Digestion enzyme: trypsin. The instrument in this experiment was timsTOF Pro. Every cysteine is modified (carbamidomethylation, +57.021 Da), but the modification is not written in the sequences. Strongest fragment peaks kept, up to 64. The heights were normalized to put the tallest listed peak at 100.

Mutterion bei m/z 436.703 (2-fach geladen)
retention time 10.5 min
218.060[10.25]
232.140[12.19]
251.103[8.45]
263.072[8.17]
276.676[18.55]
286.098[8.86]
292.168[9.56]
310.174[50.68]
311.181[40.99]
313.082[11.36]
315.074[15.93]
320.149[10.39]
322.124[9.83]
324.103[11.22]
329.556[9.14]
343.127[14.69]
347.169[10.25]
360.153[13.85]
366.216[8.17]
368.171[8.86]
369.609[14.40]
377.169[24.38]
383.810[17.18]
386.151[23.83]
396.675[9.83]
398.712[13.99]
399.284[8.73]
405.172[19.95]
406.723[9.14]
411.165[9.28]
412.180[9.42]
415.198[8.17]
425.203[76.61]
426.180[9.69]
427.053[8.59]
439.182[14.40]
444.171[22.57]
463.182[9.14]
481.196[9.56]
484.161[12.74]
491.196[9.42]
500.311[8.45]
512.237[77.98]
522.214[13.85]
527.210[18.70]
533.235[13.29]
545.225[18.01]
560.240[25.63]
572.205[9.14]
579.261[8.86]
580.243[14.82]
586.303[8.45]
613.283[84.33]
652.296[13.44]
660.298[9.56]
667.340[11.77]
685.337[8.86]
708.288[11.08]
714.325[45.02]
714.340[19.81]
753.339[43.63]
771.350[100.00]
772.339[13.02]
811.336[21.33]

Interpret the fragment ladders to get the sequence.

The precursor sits at m/z 436.703 with charge 2+, so the neutral mass is 871.391 Da.

y series from the C-terminal end, starting value H2O + H+ (19.018):
y2 310.174: +291.156 = maybe K + Y; order not shown
y3 425.203: +115.029 = D
y4 512.237: +87.034 = S
y5 613.283: +101.046 = T
y6 714.325: +101.042 = T
y7 771.350: +57.025 = G
Gap from the last y ion to MH+: 101.05 = T

Putting the steps together: TGTTSD<291.156>. This is not a full sequence.

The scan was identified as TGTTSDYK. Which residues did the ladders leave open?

291.156: YK, 291.158 by calculation
Whole peptide: calculated 871.392 Da, measured 871.391.

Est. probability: 0.99
Assignments:
771.350,y7
613.283,y5
512.237,y4
425.203,y3
310.174,y2
714.325,y6
753.339,y7-H2O
377.169,y7-H2O^2
545.225,b6-H2O
708.288,b7-H2O